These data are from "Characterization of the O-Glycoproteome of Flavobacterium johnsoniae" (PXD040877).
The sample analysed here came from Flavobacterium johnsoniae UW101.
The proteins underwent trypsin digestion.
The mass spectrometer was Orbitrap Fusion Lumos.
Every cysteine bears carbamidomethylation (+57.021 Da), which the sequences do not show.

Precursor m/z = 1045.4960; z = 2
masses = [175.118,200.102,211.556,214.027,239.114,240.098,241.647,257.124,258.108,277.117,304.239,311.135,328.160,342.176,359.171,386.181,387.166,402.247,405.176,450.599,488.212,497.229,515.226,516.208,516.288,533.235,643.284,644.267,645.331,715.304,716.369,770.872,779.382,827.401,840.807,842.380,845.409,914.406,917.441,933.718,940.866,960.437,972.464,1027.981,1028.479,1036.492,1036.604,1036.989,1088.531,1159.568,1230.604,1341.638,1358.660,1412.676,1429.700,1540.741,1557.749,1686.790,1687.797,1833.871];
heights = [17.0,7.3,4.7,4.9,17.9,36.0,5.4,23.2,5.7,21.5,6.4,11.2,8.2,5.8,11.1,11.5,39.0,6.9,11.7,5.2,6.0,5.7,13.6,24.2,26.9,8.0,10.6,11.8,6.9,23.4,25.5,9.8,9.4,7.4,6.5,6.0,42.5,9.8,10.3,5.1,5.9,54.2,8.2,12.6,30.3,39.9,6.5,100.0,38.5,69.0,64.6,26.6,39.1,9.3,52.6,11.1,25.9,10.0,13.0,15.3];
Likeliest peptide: QQFEQAQAAKDEAENQVR - firm
Molecular formula: C86H136N28O33 | Monoisotopic mass: 2088.9825 Da | Precursor mass error: -2.4 ppm | Matched intensity: 89% | Cleavages seen: 15 of 17 | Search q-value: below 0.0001 | Species: Flavobacterium johnsoniae | Order taken from the database: Q16-V17
What each peak is: 1036.99 = prec-NH3++, 1159.57 = y10, 1230.60 = y11, 960.44 = y8, 1429.70 = y13, 845.41 = y7, 1036.49 = prec-H2O++, 1358.66 = y12, 387.17 = b3-NH3, 1088.53 = y9, 240.10 = b2-NH3, 516.29 = y4, 1341.64 = y12-NH3, 1557.75 = y14, 716.37 = y6, 516.21 = b4-NH3, 715.30 = b6-NH3, 257.12 = b2, 277.12 = internal-FE, 239.11 = b2-H2O, 175.12 = y1, 1833.87 = y16, 515.23 = b4-H2O, 1687.80 = y15 M+1, 644.27 = b5-NH3, 405.18 = internal-QFE, 386.18 = b3-H2O, 1540.74 = y14-NH3, 643.28 = b5-H2O, 917.44 = y16++, 1686.79 = y15, 770.87 = y14-NH3++, 914.41 = b8-NH3, 779.38 = y14++, 1412.68 = y13-NH3, 328.16 = internal-QAQ, 972.46 = y17-H2O++, 533.24 = b4, 827.40 = y7-H2O, 200.10 = internal-QA, 645.33 = y5, 402.25 = y3, 842.38 = b7-H2O, 342.18 = internal-NQV, 258.11 = internal-EQ